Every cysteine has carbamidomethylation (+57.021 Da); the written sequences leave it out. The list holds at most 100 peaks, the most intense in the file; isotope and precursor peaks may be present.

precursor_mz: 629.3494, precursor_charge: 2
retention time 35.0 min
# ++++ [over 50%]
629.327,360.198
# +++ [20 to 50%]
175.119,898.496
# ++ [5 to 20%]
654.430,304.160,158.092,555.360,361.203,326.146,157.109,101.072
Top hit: RATLLVEDGQR
Confidence in the match: very likely, 90%
Modifications: none
Elemental formula: C52H92N18O18
Calculated monoisotopic mass: 1256.6837 Da
Share of listed intensity explained: 63%
Bonds covered: 4 of 10
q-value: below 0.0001
Residues whose order the peaks leave open: R1-L5, E7-D8, G9-Q10
Matched peaks: y3 360.198, y1 175.119, b8 898.496, b6 654.430, y1-17 158.092, b5 555.360, y3 M+1 361.203, y1-18 157.109, Imm-Q 101.072

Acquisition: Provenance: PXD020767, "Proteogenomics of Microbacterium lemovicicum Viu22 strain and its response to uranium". This one is from Microbacterium sp. LEw-1055. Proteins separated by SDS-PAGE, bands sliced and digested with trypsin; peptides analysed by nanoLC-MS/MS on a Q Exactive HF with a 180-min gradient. Protein digestion was performed with trypsin. These spectra were measured on Q Exactive HF.